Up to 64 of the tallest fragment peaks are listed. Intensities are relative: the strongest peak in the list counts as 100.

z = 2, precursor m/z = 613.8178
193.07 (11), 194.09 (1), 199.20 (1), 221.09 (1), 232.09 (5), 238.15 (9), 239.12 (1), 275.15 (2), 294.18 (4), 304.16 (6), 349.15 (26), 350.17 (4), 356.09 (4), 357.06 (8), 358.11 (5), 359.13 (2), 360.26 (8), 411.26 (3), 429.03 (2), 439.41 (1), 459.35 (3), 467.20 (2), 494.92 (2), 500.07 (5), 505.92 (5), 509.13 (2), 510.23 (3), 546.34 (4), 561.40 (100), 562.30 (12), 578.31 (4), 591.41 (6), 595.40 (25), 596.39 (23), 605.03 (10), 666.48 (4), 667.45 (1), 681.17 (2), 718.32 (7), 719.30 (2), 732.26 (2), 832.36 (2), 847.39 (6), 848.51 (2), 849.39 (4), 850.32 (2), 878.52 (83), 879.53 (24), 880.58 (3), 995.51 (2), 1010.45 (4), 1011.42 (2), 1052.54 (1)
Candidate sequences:
#1 [+57.0215]-YQPDGVVVHR (0.90)
Modified residues: carbamidomethylation on the N-terminus
Chemical formula: C54H83N17O16
Monoisotopic mass: 1225.6204 Da
Precursor mass error: +0.6 ppm
Cleavages seen: 5 of 9
Protein's organism: Saccharomyces cerevisiae
Precursor neutral mass: 1225.621 Da
Identified fragments:
* 193.07 = a1
* 294.18 = y2-H2O
* 349.15 = b2
* 350.17 = b2 13C
* 411.26 = y3
* 510.23 = y4
* 561.40 = b4
* 562.30 = b4 13C
* 591.41 = y5-H2O
* 605.03 = prec-H2O^2
* 666.48 = y6
* 667.45 = y6 13C
* 878.52 = y8
* 879.53 = y8 13C
* 1052.54 = b9

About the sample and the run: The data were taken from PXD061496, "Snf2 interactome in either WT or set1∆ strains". Biological source: Saccharomyces cerevisiae. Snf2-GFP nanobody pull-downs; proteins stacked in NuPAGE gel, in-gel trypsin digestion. Sample conditions: material: Snf2-GFP affinity purification; extract: GFP nanobody pull-down, in-gel trypsin digest. enzyme=trypsin. Recorded on Orbitrap Fusion. MS2 resolution: low (0.5 m/z tolerance).